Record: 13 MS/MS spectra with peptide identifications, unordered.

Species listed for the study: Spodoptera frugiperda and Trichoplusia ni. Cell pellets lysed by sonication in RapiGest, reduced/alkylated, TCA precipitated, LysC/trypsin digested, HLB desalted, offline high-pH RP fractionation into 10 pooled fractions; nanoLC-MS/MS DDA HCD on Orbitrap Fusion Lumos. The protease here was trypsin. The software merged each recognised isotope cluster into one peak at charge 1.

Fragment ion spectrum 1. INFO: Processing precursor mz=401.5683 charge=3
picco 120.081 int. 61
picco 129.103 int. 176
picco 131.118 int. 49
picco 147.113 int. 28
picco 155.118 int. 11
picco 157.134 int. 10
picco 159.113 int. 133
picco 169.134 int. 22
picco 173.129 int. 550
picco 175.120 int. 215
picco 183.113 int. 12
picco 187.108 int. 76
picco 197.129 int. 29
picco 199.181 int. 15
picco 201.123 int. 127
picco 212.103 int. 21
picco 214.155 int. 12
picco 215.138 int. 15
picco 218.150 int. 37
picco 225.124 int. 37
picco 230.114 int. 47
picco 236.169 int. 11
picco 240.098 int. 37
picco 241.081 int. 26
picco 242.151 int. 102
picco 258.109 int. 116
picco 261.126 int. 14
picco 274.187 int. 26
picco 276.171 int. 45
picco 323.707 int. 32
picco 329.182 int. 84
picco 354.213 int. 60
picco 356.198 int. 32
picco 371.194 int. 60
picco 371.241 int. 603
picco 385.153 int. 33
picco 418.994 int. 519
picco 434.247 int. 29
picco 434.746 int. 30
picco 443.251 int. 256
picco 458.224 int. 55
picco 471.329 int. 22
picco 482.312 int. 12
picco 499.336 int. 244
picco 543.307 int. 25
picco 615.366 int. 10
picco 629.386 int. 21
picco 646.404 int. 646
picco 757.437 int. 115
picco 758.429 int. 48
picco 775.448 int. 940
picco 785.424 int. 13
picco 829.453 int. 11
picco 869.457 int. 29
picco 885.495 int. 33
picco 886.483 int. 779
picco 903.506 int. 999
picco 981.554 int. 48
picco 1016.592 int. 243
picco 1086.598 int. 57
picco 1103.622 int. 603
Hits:
1) VSLQEFKPVR (99%)
Peaks accounted for: 175.120 is y1, 274.187 is y2, 371.241 is y3, 499.336 is y4, 646.404 is y5, 323.707 is y5²⁺, 775.448 is y6, 903.506 is y7, 1016.592 is y8, 1103.622 is y9, 187.108 is b2, 354.213 is y3-NH3, 482.312 is y4-NH3, 757.437 is y6-H2O, 885.495 is y7-H2O, 886.483 is y7-NH3, 443.251 is y7-H2O²⁺, 1086.598 is y9-NH3, 543.307 is y9-H2O²⁺, 159.113 is a2, 169.134 is int PV-CO, 173.129 is int SL-CO, 183.113 is int SL-H2O, 197.129 is int PV, 201.123 is int SL, 214.155 is int LQ-CO, 230.114 is int QE-CO, 240.098 is int QE-H2O, 242.151 is int LQ, 258.109 is int QE, 276.171 is int FK, 329.182 is int SLQ, 371.194 is int LQE, 458.224 is int SLQE, 120.081 is imm. F

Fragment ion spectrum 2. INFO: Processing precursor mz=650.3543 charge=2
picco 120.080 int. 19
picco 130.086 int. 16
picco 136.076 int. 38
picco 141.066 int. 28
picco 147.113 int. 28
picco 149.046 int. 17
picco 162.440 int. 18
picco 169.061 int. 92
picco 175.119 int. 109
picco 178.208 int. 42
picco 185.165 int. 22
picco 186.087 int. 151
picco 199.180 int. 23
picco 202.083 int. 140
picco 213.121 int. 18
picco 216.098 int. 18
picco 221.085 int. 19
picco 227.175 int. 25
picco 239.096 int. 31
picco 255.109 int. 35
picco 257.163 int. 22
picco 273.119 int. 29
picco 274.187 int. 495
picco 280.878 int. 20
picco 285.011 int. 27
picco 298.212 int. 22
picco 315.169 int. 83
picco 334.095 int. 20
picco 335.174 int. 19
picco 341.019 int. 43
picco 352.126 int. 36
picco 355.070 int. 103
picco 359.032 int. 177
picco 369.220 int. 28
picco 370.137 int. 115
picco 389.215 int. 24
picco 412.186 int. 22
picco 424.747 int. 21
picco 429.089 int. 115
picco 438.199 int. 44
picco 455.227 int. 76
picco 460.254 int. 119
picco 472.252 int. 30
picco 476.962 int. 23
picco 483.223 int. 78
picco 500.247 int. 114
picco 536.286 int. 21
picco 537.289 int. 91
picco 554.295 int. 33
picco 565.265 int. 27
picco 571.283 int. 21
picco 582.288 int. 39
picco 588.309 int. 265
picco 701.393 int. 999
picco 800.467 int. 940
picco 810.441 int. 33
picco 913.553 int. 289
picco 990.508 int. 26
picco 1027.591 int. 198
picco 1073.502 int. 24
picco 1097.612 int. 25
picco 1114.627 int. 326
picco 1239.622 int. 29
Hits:
1) ANSNLVLQADVR (99%)
Peaks accounted for: 175.119 is y1, 274.187 is y2, 389.215 is y3, 460.254 is y4, 588.309 is y5, 701.393 is y6, 800.467 is y7, 913.553 is y8, 1027.591 is y9, 1114.627 is y10, 186.087 is b2, 273.119 is b3, 500.247 is b5, 257.163 is y2-NH3, 571.283 is y5-NH3, 1097.612 is y10-NH3, 169.061 is b2-NH3, 255.109 is b3-H2O, 370.137 is b4-NH3, 483.223 is b5-NH3, 582.288 is b6-NH3, 472.252 is a5, 202.083 is int NS, 315.169 is int SNL

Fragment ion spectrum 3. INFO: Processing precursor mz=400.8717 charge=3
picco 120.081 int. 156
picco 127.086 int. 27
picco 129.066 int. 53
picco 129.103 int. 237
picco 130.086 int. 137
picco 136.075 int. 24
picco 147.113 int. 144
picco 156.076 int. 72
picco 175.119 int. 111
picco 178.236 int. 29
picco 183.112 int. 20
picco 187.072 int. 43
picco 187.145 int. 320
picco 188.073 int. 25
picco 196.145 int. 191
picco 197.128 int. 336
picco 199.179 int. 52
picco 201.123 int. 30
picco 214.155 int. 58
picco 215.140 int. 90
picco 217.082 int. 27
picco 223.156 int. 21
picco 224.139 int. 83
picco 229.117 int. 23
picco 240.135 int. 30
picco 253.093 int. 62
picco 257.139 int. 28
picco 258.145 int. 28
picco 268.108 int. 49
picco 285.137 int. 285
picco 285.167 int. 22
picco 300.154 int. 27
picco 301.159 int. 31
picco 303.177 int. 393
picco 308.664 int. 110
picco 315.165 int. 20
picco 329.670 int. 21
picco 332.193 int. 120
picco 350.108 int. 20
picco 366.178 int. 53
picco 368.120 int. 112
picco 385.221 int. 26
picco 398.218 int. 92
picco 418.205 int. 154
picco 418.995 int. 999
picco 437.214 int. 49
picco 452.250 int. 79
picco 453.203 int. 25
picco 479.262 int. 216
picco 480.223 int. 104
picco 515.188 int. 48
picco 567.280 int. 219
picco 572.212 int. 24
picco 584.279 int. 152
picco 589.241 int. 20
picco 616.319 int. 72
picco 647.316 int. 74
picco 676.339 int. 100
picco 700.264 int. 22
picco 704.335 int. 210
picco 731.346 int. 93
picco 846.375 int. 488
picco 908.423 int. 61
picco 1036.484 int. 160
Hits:
1) QLLDDHFGQK (99%)
Peaks accounted for: 147.113 is y1, 332.193 is y3, 479.262 is y4, 240.135 is y4²⁺, 616.319 is y5, 308.664 is y5²⁺, 731.346 is y6, 366.178 is y6²⁺, 846.375 is y7, 129.103 is y1-H2O, 130.086 is y1-NH3, 258.145 is y2-NH3, 315.165 is y3-NH3, 300.154 is y5-NH3²⁺, 224.139 is b2-H2O, 452.250 is b4-H2O, 567.280 is b5-H2O, 704.335 is b6-H2O, 908.423 is b8-H2O, 1036.484 is b9-H2O, 214.155 is a2, 368.120 is int DDH, 515.188 is int DDHF, 120.081 is imm. F

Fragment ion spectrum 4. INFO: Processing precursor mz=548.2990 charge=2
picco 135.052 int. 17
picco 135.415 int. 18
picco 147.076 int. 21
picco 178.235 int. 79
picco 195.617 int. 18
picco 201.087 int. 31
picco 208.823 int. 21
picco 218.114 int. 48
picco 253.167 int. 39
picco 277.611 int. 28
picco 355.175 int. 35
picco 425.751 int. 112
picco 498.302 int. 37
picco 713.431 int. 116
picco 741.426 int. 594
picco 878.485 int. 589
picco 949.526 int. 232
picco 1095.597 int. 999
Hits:
1) LRLDTAAHAQ (90%)
Peaks accounted for: 147.076 is y1, 218.114 is y2, 355.175 is y3, 498.302 is b4, 741.426 is b7, 878.485 is b8, 949.526 is b9, 201.087 is y2-NH3, 253.167 is b2-NH3, 713.431 is a7, 1095.597 is p

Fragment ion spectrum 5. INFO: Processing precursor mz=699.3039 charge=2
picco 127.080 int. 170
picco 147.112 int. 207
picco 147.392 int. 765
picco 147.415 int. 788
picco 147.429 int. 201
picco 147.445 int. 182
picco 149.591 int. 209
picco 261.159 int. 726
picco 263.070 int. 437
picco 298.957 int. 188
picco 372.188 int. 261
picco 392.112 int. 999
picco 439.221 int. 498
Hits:
1) M[Oxidation]DEFQDQVQNK (90%)
Peaks accounted for: 147.112 is y1, 261.159 is y2, 263.070 is b2, 392.112 is b3, 372.188 is y3-NH3

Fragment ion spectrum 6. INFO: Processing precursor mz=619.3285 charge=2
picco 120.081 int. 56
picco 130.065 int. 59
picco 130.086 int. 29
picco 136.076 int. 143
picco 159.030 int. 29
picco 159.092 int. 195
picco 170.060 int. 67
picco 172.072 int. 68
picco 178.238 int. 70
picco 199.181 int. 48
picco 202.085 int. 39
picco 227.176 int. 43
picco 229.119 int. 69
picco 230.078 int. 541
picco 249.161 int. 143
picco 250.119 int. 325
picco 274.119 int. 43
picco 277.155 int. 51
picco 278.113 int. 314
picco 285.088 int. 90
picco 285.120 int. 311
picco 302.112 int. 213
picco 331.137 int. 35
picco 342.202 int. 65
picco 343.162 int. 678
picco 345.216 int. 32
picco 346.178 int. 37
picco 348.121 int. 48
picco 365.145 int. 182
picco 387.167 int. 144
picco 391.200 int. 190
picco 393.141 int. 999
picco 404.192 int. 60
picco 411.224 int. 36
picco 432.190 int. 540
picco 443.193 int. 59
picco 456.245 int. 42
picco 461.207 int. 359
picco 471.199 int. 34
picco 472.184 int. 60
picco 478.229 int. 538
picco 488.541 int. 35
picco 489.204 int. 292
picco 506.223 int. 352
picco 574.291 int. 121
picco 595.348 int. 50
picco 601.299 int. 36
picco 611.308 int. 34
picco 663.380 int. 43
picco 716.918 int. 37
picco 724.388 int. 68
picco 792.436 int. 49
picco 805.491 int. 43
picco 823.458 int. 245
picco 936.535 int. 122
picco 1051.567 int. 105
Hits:
1) WDIVESLFTK (90%)
Peaks accounted for: 595.348 is y5, 724.388 is y6, 823.458 is y7, 936.535 is y8, 1051.567 is y9, 302.112 is b2, 130.086 is y1-NH3, 274.119 is a2, 120.081 is imm. F, 159.092 is imm. W

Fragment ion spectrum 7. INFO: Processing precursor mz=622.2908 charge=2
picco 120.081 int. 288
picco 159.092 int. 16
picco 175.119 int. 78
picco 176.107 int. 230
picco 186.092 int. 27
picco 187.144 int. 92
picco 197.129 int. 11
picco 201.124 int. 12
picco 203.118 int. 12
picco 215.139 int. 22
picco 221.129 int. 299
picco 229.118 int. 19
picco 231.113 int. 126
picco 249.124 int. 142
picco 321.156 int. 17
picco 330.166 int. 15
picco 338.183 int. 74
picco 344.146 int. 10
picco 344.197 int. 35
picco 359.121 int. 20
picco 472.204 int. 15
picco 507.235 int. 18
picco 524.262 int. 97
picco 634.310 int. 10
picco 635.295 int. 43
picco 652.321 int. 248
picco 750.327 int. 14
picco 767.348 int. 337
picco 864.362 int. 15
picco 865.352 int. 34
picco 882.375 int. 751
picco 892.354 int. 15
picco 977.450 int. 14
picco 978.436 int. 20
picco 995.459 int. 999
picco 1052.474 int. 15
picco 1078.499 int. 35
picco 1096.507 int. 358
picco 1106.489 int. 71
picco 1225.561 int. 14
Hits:
1) FTLDDQWYR (99%)
Peaks accounted for: 175.119 is y1, 338.183 is y2, 524.262 is y3, 652.321 is y4, 767.348 is y5, 882.375 is y6, 995.459 is y7, 1096.507 is y8, 249.124 is b2, 321.156 is y2-NH3, 507.235 is y3-NH3, 634.310 is y4-H2O, 635.295 is y4-NH3, 750.327 is y5-NH3, 864.362 is y6-H2O, 865.352 is y6-NH3, 977.450 is y7-H2O, 978.436 is y7-NH3, 1078.499 is y8-H2O, 231.113 is b2-H2O, 344.197 is b3-H2O, 221.129 is a2, 187.144 is int TL-CO, 197.129 is int TL-H2O, 201.124 is int LD-CO, 215.139 is int TL, 229.118 is int LD, 330.166 is int TLD, 344.146 is int LDD, 359.121 is int DDQ, 472.204 is int LDDQ, 120.081 is imm. F, 159.092 is imm. W

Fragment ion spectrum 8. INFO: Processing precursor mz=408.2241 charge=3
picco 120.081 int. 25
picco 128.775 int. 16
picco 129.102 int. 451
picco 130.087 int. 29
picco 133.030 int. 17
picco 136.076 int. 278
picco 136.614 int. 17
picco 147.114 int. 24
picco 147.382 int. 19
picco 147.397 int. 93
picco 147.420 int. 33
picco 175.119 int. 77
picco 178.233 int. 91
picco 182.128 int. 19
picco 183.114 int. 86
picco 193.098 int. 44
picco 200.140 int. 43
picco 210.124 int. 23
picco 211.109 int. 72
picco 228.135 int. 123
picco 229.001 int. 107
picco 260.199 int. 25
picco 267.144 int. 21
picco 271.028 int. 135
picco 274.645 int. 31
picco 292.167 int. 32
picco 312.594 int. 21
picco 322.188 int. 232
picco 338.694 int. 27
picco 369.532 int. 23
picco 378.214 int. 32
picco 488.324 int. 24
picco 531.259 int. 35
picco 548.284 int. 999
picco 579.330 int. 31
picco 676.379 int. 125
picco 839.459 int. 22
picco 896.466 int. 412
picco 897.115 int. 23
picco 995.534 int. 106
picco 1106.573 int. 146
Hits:
1) VQVGYKPEFR (99%)
Peaks accounted for: 175.119 is y1, 322.188 is y2, 548.284 is y4, 274.645 is y4²⁺, 676.379 is y5, 338.694 is y5²⁺, 896.466 is y7, 995.534 is y8, 228.135 is b2, 531.259 is y4-NH3, 1106.573 is y9-NH3, 210.124 is b2-H2O, 211.109 is b2-NH3, 200.140 is a2, 292.167 is int YK, 120.081 is imm. F, 136.076 is imm. Y

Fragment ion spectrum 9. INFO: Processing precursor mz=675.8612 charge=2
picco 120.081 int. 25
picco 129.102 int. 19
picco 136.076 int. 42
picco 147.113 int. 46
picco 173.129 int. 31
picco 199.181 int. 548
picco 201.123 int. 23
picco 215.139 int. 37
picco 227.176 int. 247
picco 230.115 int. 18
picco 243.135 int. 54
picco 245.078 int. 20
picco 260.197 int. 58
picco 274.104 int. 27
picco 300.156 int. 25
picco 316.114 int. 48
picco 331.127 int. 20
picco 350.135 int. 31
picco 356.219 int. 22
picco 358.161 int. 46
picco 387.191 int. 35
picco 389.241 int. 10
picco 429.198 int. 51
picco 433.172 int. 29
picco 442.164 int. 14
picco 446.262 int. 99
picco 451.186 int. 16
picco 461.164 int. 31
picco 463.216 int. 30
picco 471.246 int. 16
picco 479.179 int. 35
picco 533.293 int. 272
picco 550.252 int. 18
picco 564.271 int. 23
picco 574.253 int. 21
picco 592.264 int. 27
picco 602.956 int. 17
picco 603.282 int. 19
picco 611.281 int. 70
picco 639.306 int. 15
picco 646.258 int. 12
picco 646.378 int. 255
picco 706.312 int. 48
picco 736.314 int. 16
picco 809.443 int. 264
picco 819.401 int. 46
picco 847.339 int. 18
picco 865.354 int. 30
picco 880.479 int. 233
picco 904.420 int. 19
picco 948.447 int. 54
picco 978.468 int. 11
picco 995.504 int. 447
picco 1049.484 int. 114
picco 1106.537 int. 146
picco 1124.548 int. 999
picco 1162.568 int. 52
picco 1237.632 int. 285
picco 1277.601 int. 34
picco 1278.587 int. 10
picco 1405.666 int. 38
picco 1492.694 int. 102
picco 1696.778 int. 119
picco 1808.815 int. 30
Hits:
1) ILEDAYLSGELK (99%)
Peaks accounted for: 147.113 is y1, 260.197 is y2, 389.241 is y3, 446.262 is y4, 533.293 is y5, 646.378 is y6, 809.443 is y7, 880.479 is y8, 995.504 is y9, 1124.548 is y10, 1237.632 is y11, 227.176 is b2, 356.219 is b3, 471.246 is b4, 129.102 is y1-H2O, 1106.537 is y10-H2O, 199.181 is a2, 173.129 is int LS-CO, 201.123 is int LS, 215.139 is int LE-CO, 243.135 is int LE, 245.078 is int ED, 274.104 is int SGE, 300.156 is int GEL, 316.114 is int EDA, 350.135 is int DAY, 358.161 is int LED, 387.191 is int LSGE, 429.198 is int LEDA, 463.216 is int DAYL, 479.179 is int EDAY, 136.076 is imm. Y

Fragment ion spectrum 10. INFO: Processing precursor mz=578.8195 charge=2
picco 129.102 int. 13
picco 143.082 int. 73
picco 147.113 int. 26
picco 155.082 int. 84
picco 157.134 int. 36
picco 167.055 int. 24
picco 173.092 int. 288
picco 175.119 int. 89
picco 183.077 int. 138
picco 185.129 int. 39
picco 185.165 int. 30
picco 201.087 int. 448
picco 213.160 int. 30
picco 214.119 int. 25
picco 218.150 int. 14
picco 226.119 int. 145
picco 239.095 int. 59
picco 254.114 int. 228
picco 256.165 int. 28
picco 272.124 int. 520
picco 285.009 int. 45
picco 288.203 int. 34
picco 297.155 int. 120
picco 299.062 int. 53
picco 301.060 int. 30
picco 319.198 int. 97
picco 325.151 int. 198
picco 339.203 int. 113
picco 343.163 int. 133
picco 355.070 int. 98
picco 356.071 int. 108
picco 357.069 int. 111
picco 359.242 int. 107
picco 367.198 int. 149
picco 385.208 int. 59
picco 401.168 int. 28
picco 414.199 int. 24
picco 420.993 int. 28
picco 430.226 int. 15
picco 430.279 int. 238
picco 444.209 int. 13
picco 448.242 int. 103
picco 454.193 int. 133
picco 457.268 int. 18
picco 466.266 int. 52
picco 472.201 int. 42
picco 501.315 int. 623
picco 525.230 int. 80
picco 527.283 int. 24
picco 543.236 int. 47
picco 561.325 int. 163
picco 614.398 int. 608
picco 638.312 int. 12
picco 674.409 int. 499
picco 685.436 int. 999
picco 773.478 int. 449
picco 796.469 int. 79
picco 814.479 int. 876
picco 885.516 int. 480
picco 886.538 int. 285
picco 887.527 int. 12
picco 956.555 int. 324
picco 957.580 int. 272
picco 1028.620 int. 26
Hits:
1) EAAAEALAAALR (99%)
Peaks accounted for: 175.119 is y1, 288.203 is y2, 359.242 is y3, 430.279 is y4, 501.315 is y5, 614.398 is y6, 685.436 is y7, 814.479 is y8, 885.516 is y9, 956.555 is y10, 201.087 is b2, 272.124 is b3, 343.163 is b4, 472.201 is b5, 543.236 is b6, 796.469 is y8-H2O, 183.077 is b2-H2O, 254.114 is b3-H2O, 325.151 is b4-H2O, 454.193 is b5-H2O, 525.230 is b6-H2O, 638.312 is b7-H2O, 173.092 is a2, 444.209 is a5, 143.082 is int AA, 157.134 is int AL-CO, 185.129 is int AL, 214.119 is int AAA, 256.165 is int ALA, 385.208 is int AEAL

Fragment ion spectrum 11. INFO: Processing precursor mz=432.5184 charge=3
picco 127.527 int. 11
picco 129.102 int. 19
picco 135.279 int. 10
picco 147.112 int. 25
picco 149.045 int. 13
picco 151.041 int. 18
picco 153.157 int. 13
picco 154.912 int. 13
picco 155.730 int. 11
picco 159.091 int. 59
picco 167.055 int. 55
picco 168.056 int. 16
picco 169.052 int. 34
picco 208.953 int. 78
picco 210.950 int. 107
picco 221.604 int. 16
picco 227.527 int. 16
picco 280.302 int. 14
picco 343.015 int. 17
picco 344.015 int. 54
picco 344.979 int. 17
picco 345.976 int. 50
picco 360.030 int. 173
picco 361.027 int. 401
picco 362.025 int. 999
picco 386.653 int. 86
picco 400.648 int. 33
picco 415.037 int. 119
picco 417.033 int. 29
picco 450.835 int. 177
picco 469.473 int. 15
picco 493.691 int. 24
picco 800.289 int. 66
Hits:
1) RC[Carbamidomethyl]EC[Carbamidomethyl]GHWYK (90%)
Peaks accounted for: 147.112 is y1, 800.289 is b6, 400.648 is b6²⁺, 493.691 is b7²⁺, 129.102 is y1-H2O, 159.091 is imm. W

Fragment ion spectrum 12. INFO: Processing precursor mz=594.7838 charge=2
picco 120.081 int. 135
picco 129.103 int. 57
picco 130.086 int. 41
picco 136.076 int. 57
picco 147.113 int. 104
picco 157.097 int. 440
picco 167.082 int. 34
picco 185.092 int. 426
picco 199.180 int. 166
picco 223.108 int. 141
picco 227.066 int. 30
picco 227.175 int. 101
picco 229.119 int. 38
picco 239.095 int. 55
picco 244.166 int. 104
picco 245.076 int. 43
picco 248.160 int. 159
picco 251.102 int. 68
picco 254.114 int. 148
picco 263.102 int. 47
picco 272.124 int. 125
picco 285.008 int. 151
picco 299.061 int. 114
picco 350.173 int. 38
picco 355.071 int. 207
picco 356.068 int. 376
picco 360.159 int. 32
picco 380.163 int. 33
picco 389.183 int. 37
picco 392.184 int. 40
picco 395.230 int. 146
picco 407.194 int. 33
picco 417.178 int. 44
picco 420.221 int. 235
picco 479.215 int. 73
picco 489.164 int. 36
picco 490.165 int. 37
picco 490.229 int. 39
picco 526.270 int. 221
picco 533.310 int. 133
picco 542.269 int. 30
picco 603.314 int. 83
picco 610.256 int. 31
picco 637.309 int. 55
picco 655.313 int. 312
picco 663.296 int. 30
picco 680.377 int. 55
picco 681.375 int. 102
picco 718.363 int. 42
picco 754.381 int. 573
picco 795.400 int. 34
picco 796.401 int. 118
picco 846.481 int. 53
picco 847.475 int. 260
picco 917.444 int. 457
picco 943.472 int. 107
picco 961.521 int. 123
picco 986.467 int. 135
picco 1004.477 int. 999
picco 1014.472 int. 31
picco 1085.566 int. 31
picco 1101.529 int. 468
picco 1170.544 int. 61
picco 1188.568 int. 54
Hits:
1) SPSYVEMFTK (99%)
Peaks accounted for: 147.113 is y1, 248.160 is y2, 395.230 is y3, 526.270 is y4, 655.313 is y5, 754.381 is y6, 917.444 is y7, 1004.477 is y8, 1101.529 is y9, 185.092 is b2, 272.124 is b3, 663.296 is b6, 129.103 is y1-H2O, 130.086 is y1-NH3, 637.309 is y5-H2O, 986.467 is y8-H2O, 167.082 is b2-H2O, 254.114 is b3-H2O, 417.178 is b4-H2O, 157.097 is a2, 1188.568 is p, 223.108 is int SY-CO, 229.119 is int VE, 251.102 is int SY, 350.173 is int SYV, 360.159 is int VEM, 380.163 is int MFT, 392.184 is int YVE, 479.215 is int SYVE, 120.081 is imm. F, 136.076 is imm. Y

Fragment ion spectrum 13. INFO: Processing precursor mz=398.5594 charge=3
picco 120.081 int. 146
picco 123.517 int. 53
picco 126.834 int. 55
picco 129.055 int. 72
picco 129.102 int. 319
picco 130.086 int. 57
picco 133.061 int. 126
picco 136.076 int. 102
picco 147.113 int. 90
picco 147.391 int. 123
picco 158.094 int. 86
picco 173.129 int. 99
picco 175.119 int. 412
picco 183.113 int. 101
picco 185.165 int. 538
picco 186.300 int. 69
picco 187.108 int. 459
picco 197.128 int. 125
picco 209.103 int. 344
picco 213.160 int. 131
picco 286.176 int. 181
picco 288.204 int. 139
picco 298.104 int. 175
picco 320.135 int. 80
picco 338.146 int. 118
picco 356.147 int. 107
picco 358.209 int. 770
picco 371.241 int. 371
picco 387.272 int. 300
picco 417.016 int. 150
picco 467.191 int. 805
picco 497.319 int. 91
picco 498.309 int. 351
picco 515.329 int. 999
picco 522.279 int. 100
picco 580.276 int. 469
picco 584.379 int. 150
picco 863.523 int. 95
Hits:
1) HAEELVQVLR (99%)
Peaks accounted for: 175.119 is y1, 288.204 is y2, 387.272 is y3, 515.329 is y4, 209.103 is b2, 338.146 is b3, 467.191 is b4, 580.276 is b5, 158.094 is y1-NH3, 497.319 is y4-H2O, 498.309 is y4-NH3, 320.135 is b3-H2O, 185.165 is int LV-CO, 213.160 is int LV